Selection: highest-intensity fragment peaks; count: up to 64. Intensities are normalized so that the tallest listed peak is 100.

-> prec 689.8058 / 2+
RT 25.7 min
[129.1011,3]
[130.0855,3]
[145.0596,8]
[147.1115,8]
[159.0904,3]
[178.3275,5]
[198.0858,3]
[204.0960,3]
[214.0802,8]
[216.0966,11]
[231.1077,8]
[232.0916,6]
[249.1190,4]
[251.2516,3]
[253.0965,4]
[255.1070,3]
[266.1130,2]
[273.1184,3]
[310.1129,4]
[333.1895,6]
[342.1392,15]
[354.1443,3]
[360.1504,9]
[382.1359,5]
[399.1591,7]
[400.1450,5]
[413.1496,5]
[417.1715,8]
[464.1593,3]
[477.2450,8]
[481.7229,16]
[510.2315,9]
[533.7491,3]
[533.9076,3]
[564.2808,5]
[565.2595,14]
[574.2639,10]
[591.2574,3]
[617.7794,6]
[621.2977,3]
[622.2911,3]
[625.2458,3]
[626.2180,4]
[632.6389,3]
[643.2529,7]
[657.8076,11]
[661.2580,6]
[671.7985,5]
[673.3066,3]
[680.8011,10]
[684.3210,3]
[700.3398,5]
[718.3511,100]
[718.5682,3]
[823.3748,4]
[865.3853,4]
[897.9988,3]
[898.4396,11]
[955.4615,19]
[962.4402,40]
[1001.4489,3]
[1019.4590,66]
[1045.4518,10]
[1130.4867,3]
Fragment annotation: 147.1115 -> y(1) | 333.1895 -> y(2) | 477.2450 -> y(4) | 564.2808 -> y(5) | 621.2977 -> y(6) | 718.3511 -> y(7) | 865.3853 -> y(8) | 962.4402 -> y(9) | 481.7229 -> y(9)++ | 1019.4590 -> y(10) | 510.2315 -> y(10)++ | 574.2639 -> y(11)++ | 617.7794 -> y(12)++ | 145.0596 -> b(2) | 232.0916 -> b(3) | 360.1504 -> b(4) | 417.1715 -> b(5) | 661.2580 -> b(7) | 129.1011 -> y(1)-H2O | 130.0855 -> y(1)-NH3 | 700.3398 -> y(7)-H2O | 898.4396 -> y(9)-CH4SO | 955.4615 -> y(10)-CH4SO | 1001.4489 -> y(10)-H2O | 1130.4867 -> y(11)-NH3 | 565.2595 -> y(11)-H2O++ | 214.0802 -> b(3)-H2O | 342.1392 -> b(4)-H2O | 399.1591 -> b(5)-H2O | 400.1450 -> b(5)-NH3 | 643.2529 -> b(7)-H2O | 204.0960 -> a(3) | 657.8076 -> precursor-CH4SO++ | 680.8011 -> precursor-H2O++ | 198.0858 -> int. SQ-H2O | 216.0966 -> int. SQ | 255.1070 -> int. GSQ-H2O | 273.1184 -> int. GSQ | 159.0904 -> imm. W
Ranked matches:
1) SGSQGPM[+15.9949]PGSGSWK - secure, 99%
Modifications: oxidation on M7 | Elemental formula: C57H87N17O21S | Calculated monoisotopic mass: 1377.5983 Da | Error: -0.9 ppm | Matched intensity: 83% | Bond coverage: 11 of 13 | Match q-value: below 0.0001 | Protein: BY PROTMAP: gi|472586391|gb|EMS23919.1| bud emergence protein 1 [Rhodosporidium toruloides NP11] gi|647397521|emb|CDR40593.1| RHTO0S05e05248g1_1 [Rhodosporidium toruloides] (FGENESH: predicted gene_6.327, A0A0K3CCR1) | Position in protein: 129-142 | Taxon: Rhodotorula toruloides | Neutral mass: 1377.597 Da

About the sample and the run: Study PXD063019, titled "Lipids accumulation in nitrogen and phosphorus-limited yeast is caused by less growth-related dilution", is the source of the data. The study covers Yarrowia lipolytica and Rhodotorula toruloides. Experimental condition: strain: IFO0880; material: cells; method: label-free data-dependent acquisition, Orbitrap Fusion Lumos. Proteins were cut into peptides with trypsin. Fragmentation used: HCD.